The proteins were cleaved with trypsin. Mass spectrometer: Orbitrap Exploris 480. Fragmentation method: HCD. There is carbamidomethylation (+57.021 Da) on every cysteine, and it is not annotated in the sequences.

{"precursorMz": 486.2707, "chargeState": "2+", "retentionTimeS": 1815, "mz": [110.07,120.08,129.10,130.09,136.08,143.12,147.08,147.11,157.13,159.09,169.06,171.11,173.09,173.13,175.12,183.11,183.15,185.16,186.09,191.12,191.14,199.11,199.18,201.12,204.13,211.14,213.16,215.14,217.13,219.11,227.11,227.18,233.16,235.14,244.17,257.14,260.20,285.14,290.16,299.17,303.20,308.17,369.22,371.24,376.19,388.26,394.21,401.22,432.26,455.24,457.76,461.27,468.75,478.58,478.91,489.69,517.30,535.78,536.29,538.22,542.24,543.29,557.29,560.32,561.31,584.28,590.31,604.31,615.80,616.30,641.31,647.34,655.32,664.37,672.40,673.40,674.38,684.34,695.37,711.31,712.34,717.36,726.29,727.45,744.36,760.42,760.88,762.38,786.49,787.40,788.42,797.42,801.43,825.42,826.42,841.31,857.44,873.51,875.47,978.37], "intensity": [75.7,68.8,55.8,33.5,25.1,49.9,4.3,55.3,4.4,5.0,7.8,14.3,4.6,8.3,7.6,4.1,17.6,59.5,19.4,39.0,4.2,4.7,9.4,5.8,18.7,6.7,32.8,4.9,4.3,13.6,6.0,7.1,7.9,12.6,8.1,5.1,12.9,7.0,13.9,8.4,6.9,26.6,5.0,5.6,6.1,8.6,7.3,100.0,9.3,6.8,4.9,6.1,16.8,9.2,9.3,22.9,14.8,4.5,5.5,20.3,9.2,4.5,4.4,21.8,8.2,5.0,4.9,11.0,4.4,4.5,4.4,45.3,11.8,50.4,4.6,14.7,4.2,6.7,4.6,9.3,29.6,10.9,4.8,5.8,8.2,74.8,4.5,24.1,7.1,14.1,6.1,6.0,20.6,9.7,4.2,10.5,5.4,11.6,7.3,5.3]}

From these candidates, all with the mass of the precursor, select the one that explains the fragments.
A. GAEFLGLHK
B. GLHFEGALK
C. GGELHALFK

(B)

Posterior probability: 99%
Ion assignments: 110.07 -> immonium H, 120.08 -> immonium F, 129.10 -> y1-H2O, 130.09 -> y1-NH3, 143.12 -> a2, 147.11 -> y1, 171.11 -> b2, 257.14 -> int. HF-CO, 260.20 -> y2, 285.14 -> int. HF, 290.16 -> b3-H2O, 308.17 -> b3, 388.26 -> y4, 401.22 -> y7++, 455.24 -> b4, 457.76 -> y8++, 517.30 -> y5, 584.28 -> b5, 647.34 -> y6-NH3, 664.37 -> y6, 684.34 -> a7, 712.34 -> b7, 801.43 -> y7, 825.42 -> b8